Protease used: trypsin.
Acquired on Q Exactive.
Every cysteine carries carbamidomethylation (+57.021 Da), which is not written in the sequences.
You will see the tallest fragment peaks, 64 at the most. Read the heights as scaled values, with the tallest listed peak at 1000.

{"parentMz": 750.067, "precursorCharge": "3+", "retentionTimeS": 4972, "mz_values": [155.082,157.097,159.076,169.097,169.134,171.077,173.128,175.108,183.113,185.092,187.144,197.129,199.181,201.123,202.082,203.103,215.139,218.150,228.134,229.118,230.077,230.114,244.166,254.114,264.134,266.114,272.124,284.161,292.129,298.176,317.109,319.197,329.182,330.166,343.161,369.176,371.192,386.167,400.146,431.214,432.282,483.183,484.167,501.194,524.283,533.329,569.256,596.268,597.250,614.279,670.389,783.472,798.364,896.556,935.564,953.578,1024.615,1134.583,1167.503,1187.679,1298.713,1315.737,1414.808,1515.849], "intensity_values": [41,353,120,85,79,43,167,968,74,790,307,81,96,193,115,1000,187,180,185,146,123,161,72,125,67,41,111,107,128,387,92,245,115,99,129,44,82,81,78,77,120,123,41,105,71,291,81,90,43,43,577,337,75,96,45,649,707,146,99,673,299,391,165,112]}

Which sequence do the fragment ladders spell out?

At charge 3+, a precursor m/z of 750.067 gives a neutral mass of 2247.179 Da.

y ladder (C-terminus first), start = water + proton (19.018):
y2 218.150: +199.132 = a gap, perhaps A + K
y3 319.197: +101.047 = T
y4 432.282: +113.085 = L/I
y5 533.329: +101.047 = T
y6 670.389: +137.060 = H
y7 783.472: +113.083 = L/I
y8 896.556: +113.084 = L/I
y9 953.578: +57.022 = G
y10 1024.615: +71.037 = A
y11 1187.679: +163.064 = Y
y12 1315.737: +128.058 = Q
y13 1414.808: +99.071 = V
y14 1515.849: +101.041 = T
Intact peptide (MH+) less the final y ion: 732.34 = a gap, not read here

Start at 1.007 (a proton) and follow the b series from the N-terminus:
b2 203.103: +202.096 = a gap, perhaps A + M, or T + T
b4 431.214: +228.111 = a gap, perhaps D + L/I, or E + V, or M + P

Given the precursor mass, the b ion at 431.214 and the y ion at 1515.849 break bonds that are 302.13 apart: a gap, not read here

What the steps support is <gap 202.096><gap 228.111><gap 302.13>TVQYAGLLHTLT<gap 199.132>; they leave the rest open. Each L may be isoleucine.

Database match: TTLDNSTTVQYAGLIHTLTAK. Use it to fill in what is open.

TT weighs 202.095, for the gap of 202.096.
LD weighs 228.111, for the gap of 228.111.
NST weighs 302.123, for the gap of 302.13.
AK weighs 199.132, for the gap of 199.132.
Peptide mass: 2247.175 Da (calculated).

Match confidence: firm, 99%
Peak identities: 175.11 [a2], 185.09 [b2-H2O], 187.14 [int(TL-CO)], 197.13 [int(TL-H2O)], 201.12 [y2-NH3], 202.08 [int(NS)], 203.10 [b2], 215.14 [int(TL)], 218.15 [y2], 228.13 [int(VQ)], 229.12 [int(LD)], 230.08 [int(DN)], 264.13 [int(QY-CO)], 292.13 [int(QY)], 298.18 [b3-H2O], 317.11 [int(DNS)], 319.20 [y3], 329.18 [int(TVQ)], 330.17 [int(TLD)], 343.16 [int(LDN)], 431.21 [b4], 432.28 [y4], 533.33 [y5], 614.28 [b6-H2O], 670.39 [y6], 783.47 [y7], 896.56 [y8], 935.56 [y9-H2O], 953.58 [y9], 1024.62 [y10], 1187.68 [y11], 1298.71 [y12-NH3], 1315.74 [y12], 1414.81 [y13], 1515.85 [y14]